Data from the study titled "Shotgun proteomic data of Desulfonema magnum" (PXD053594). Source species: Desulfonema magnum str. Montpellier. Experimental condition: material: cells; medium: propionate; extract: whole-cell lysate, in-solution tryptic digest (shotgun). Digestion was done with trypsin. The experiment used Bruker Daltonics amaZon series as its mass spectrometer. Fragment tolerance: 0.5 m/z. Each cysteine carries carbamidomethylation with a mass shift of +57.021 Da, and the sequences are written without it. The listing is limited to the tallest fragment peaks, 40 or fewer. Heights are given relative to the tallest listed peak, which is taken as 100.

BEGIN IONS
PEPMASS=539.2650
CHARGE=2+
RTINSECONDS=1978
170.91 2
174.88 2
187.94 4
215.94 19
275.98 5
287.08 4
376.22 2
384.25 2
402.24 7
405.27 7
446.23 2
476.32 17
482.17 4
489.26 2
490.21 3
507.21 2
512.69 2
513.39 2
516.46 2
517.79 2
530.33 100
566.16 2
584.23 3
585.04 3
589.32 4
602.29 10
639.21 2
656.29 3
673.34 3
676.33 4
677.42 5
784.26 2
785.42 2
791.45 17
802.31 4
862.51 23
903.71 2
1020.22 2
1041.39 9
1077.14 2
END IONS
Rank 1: NTADSLAETR
Probability correct: 0.99
Modified residues: none | Monoisotopic mass: 1076.5098 Da | Explained intensity: 84% | Backbone bonds with an ion: 8 of 9 | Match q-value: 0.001 | Species: Desulfonema magnum | Observed mass: 1076.515 Da | Order not shown by the fragments: T9-R10
Labelled peaks: 187.94 a2, 215.94 b2, 275.98 y2, 287.08 b3, 384.25 b4-H2O, 402.24 b4, 405.27 y3, 476.32 y4, 482.17 y9^2+, 489.26 b5, 530.33 precursor-H2O^2+, 584.23 b6-H2O, 589.32 y5, 602.29 b6, 656.29 b7-NH3, 673.34 b7, 676.33 y6, 784.26 b8-H2O, 785.42 b8-NH3, 791.45 y7, 802.31 b8, 862.51 y8